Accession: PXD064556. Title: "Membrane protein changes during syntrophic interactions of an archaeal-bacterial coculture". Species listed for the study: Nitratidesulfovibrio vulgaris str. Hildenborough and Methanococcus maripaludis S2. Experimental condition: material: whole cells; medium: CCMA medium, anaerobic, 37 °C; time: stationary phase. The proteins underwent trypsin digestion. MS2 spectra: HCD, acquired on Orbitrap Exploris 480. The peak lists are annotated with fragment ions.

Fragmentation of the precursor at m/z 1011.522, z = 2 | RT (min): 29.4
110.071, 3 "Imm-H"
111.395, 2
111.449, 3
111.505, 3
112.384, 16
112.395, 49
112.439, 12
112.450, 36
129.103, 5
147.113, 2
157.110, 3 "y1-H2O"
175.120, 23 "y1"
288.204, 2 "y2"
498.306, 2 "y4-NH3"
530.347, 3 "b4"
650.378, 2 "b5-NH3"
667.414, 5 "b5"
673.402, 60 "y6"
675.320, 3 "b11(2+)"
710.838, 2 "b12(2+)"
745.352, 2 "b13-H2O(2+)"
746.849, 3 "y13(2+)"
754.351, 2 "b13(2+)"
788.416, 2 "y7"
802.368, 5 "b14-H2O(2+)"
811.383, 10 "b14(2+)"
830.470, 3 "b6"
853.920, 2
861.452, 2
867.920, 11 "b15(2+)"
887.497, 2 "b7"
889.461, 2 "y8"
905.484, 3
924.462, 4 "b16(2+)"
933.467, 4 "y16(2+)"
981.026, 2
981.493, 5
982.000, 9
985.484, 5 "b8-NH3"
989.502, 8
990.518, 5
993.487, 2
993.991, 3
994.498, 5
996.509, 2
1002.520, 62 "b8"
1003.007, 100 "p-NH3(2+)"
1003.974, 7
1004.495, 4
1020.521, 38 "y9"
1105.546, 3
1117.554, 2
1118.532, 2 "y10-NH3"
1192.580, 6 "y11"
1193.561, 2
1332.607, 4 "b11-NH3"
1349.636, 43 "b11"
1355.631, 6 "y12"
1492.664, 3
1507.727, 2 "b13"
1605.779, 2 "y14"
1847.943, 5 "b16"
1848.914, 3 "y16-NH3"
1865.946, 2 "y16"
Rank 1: RFILHYGDMTDASNLIR - secure
Molecular formula: C89H140N26O26S; Calculated monoisotopic mass: 2021.0153 Da; Share of listed intensity explained: 69%; Cleavages seen: 15 of 16; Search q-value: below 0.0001; Protein match: GDP-mannose 4,6-dehydratase (gmd, Q72EX0); Taxon: Nitratidesulfovibrio vulgaris; Observed mass: 2021.029 Da; Order taken from the database: F2-I3